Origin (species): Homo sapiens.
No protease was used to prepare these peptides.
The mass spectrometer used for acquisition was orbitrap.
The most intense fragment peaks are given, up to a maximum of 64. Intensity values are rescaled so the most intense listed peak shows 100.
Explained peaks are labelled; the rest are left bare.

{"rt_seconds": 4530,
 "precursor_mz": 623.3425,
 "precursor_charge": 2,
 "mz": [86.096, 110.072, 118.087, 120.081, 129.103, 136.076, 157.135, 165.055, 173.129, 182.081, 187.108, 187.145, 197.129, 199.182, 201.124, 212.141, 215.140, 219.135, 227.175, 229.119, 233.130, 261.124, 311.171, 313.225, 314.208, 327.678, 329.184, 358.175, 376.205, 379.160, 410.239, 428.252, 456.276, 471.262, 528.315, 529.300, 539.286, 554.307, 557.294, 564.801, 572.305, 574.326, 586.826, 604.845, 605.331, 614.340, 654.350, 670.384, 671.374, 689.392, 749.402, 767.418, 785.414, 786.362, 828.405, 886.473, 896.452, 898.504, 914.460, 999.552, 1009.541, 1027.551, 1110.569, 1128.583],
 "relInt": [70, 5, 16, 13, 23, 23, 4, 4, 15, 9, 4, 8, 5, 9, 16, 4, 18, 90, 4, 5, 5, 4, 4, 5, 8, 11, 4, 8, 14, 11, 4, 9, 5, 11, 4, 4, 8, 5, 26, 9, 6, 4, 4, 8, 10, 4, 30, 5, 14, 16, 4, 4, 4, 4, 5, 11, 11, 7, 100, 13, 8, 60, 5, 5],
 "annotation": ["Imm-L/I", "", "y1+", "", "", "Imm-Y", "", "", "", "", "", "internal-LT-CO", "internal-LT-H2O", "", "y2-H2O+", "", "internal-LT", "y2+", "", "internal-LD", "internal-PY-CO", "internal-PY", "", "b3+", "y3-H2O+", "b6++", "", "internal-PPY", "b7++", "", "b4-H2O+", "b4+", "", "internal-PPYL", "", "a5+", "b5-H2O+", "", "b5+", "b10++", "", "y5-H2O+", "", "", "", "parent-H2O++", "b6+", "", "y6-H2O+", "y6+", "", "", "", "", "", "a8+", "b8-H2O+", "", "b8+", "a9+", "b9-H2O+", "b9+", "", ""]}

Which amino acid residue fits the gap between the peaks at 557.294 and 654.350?
The peaks are 97.056 apart, matching proline (P) with residue mass 97.053.

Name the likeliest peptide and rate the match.
KALDEPPYLTV
Match probability: 99%

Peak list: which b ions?
b3, b4, b5, b6, b7, b8, b9 and b10.

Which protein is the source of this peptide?
AT-rich interactive domain-containing protein 4B (ARID4B, Q4LE39), residues 2 to 12.

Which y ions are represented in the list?
y1, y2 and y6.

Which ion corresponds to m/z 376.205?
The identity of the m/z 376.205 peak is b7++: the first 7 residues (KALDEPP), charge 2+.